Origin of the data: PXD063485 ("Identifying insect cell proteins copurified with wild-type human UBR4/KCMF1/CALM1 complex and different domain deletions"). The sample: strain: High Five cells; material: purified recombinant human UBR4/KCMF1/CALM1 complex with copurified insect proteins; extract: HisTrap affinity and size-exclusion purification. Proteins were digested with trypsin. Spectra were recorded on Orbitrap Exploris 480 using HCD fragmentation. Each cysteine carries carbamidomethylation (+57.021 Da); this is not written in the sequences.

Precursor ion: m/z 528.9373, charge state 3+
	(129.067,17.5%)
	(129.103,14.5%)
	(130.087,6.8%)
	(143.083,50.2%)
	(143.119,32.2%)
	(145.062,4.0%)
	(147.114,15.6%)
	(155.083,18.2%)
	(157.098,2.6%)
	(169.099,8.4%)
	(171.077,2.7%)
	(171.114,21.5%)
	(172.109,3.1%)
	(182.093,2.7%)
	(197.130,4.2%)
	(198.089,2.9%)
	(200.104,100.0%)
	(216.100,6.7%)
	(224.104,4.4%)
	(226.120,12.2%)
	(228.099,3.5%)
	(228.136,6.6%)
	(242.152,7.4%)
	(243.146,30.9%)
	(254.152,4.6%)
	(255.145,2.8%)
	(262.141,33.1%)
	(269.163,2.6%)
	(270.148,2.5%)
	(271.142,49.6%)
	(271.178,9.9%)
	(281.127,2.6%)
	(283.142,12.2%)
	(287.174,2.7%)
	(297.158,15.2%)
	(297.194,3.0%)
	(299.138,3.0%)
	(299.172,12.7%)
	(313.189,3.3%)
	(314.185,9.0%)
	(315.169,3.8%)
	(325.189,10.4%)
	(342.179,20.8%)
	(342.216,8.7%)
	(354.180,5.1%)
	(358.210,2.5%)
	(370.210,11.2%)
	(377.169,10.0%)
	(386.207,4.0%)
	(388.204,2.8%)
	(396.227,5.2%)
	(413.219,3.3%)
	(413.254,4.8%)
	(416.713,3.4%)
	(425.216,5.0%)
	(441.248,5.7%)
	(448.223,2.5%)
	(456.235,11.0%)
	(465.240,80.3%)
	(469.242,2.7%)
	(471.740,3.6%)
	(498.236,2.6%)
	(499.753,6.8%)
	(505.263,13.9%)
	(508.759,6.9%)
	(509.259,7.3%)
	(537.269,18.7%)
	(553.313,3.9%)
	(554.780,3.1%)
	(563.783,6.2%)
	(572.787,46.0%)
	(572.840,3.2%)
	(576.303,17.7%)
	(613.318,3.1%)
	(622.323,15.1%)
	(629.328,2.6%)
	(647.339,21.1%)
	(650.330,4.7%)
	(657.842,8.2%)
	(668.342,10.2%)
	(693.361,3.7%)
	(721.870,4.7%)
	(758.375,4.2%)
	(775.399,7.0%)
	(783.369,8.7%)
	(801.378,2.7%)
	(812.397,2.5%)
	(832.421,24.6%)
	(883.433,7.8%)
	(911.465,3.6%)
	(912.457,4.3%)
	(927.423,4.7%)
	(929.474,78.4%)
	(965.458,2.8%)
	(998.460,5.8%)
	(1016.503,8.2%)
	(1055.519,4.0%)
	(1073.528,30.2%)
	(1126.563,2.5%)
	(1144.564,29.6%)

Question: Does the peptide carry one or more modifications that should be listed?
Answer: No, none to report.

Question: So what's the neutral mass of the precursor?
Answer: Computed: 1583.790 Da. Method: (m/z − 1.00728) × 3.

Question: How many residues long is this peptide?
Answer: Residue count: 18.

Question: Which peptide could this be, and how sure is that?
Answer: AAGAAVAGSPGQAAKDDK
Reliability: 0.99

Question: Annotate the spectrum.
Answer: 147.114: y1; 262.141: y2; 377.169: y3; 505.263: y4; 576.303: y5; 647.339: y6; 775.399: y7; 388.204: y7^2+; 832.421: y8; 416.713: y8^2+; 929.474: y9; 465.240: y9^2+; 1016.503: y10; 508.759: y10^2+; 1073.528: y11; 537.269: y11^2+; 1144.564: y12; 572.787: y12^2+; 622.323: y13^2+; 657.842: y14^2+; 693.361: y15^2+; 721.870: y16^2+; 143.083: b2; 200.104: b3; 271.142: b4; 342.179: b5; 441.248: b6; 129.103: y1-H2O; 130.087: y1-NH3; 629.328: y6-H2O; 315.169: y6-H2O^2+; 758.375: y7-NH3; 911.465: y9-H2O; 456.235: y9-H2O^2+; 499.753: y10-H2O^2+; 1055.519: y11-H2O; 1126.563: y12-H2O; 563.783: y12-H2O^2+; 613.318: y13-H2O^2+; 182.093: b3-H2O; 172.109: a3; 243.146: a4; 314.185: a5; 413.254: a6; 129.067: int AG; 143.119: int AV-CO; 145.062: int GS; 155.083: int PG; 171.114: int AV; 198.089: int AGS-H2O; 216.100: int AGS; 228.136: int VAG; 242.152: int AAV; 271.178: int AAK; 283.142: int PGQ; 299.138: int GSPG; 299.172: int GAAV; 313.189: int AAVA; 354.180: int PGQA; 386.207: int AAKD; 425.216: int PGQAA; 553.313: int PGQAAK; 509.259: y10^2+ iso1

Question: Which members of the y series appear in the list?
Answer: y1, y2, y3, y4, y5, y6, y7, y8, y9, y10, y11, y12, y13, y14, y15 and y16.

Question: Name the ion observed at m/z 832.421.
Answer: m/z 832.421 is labelled y8, which refers to the last 8 residues (GQAAKDDK), charge 1+.

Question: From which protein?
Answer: SWI/SNF-related matrix-associated actin-dependent regulator of chromatin subfamily E member 1-like isoform X1 (LOC113500358, A0A7E5W8B8), residues 89 to 106.